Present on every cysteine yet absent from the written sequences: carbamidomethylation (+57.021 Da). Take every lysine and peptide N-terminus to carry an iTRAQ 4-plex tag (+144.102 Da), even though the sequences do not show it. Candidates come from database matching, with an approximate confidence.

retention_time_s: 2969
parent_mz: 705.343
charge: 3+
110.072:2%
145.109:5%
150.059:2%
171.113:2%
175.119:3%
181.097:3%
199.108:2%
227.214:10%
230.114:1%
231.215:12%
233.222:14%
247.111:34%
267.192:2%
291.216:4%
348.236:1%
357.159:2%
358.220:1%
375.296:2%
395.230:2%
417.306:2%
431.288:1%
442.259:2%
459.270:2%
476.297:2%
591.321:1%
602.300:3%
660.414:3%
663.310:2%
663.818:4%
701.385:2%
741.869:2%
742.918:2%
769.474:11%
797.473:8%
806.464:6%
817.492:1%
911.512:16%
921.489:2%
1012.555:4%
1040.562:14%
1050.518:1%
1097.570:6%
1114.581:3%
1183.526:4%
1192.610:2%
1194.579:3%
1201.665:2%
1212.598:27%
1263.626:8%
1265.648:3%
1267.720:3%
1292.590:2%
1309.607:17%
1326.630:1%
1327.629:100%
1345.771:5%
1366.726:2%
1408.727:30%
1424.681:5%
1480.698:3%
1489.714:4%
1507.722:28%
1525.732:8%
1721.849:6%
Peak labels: 110.072 [imm H], 145.109 [tag ion], 150.059 [y1+], 171.113 [internal PT-CO], 181.097 [internal PT-H2O], 199.108 [internal PT], 230.114 [internal TQ], 247.111 [y2+], 357.159 [y3-H2O+], 417.306 [b1+], 660.414 [b3+], 769.474 [a4+], 797.473 [b4+], 911.512 [b5+], 1012.555 [a6+], 1040.562 [b6+], 1097.570 [b7+], 1194.579 [b8-H2O+], 1212.598 [b8+], 1309.607 [b9-H2O+], 1327.629 [b9+], 1424.681 [b10+], 1507.722 [b11-H2O+], 1525.732 [b11+], 1721.849 [b13-H2O+]
Putative peptide: KWGHNEGDDPTLTQPM - 99%
Mods: only the fixed ones
Molecular formula: C86[13C]6H140N24[15N]2O29S
Matched intensity: 66%
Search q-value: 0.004
Protein: 2-oxoglutarate dehydrogenase E1 component (sucA, A0AB74ERB0)
Location: 487-502
Protein's organism: Neisseria gonorrhoeae
Precursor neutral mass: 2113.007 Da
Order not fixed by the main ion series: W2-G3, L12-Q14

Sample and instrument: In terms of species, the sample is from Neisseria gonorrhoeae. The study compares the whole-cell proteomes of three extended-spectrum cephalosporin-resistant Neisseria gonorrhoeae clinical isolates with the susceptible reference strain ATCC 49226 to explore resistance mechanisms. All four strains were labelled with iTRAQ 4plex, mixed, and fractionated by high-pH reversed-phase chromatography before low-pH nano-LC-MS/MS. Experimental condition: material: cells; medium: GC agar; time: 20 h growth; extract: whole-cell lysate, tryptic peptides; itraq channels: reference strain ATCC 49226 (114) and three cephalosporin-resistant clinical isolates (115, 116, 117). Protease used: trypsin. The spectra were recorded on Q Exactive.